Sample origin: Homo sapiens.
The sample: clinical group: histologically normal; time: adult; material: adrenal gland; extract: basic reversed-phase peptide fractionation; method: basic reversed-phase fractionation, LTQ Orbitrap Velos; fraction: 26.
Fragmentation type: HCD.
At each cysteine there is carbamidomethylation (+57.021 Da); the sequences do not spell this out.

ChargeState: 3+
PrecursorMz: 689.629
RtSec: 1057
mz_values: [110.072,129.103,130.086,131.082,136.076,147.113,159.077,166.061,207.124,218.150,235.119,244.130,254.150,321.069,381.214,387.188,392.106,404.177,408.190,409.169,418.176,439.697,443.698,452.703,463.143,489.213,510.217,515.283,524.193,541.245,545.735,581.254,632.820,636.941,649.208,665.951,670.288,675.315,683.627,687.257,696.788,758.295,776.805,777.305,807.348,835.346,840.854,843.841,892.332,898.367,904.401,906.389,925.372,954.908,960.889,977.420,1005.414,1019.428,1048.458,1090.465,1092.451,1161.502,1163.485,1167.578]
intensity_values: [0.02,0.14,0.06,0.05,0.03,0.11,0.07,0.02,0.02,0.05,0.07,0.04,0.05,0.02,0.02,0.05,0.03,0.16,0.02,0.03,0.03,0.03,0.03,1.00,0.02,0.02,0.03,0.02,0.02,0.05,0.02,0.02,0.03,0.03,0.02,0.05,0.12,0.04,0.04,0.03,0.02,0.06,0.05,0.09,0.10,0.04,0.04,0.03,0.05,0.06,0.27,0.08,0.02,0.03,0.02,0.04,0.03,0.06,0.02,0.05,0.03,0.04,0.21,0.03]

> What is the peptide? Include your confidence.
[Carbamyl]-TLEKCCAAADPHECYAK
Assignment confidence: 0.99
Next best: none

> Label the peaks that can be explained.
H immonium = 110.072, y1-H2O = 129.103, y1-NH3 = 130.086, Y immonium = 136.076, y1 = 147.113, int PH-CO = 207.124, y2 = 218.150, int PH = 235.119, int CC = 321.069, y3 = 381.214, b3 = 387.188, int CCA = 392.106, y6^2 = 404.177, b6-H2O^2 = 409.169, b6^2 = 418.176, y7-H2O^2 = 443.698, y7^2 = 452.703, int CCAA = 463.143, b8^2 = 489.213, y8^2 = 510.217, b4 = 515.283, int PHEC = 524.193, y4 = 541.245, y9^2 = 545.735, y10^2 = 581.254, y5 = 670.288, b5 = 675.315, precursor-H2O^3 = 683.627, int PHECY = 687.257, y12^2 = 696.788, int PHECYA = 758.295, y13^2 = 776.805, y6 = 807.348, b6 = 835.346, y14^2 = 840.854, b14^2 = 843.841, y7 = 904.401, b7 = 906.389, b15^2 = 925.372, b16^2 = 960.889, b8 = 977.420, y8 = 1019.428, b9 = 1048.458, y9 = 1090.465, y10 = 1161.502, b10 = 1163.485

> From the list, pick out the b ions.
b3, b4, b5, b6, b7, b8, b9, b10, b14, b15 and b16.

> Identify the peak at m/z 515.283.
That peak, m/z 515.283, is b4: the first 4 residues (TLEK), charge 1+.

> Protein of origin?
Albumin (ALB, P02768), residues 380 to 396.

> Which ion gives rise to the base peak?
The ion y7^2 gives the peak at m/z 452.703; it corresponds to the last 7 residues (PHECYAK), charge 2+.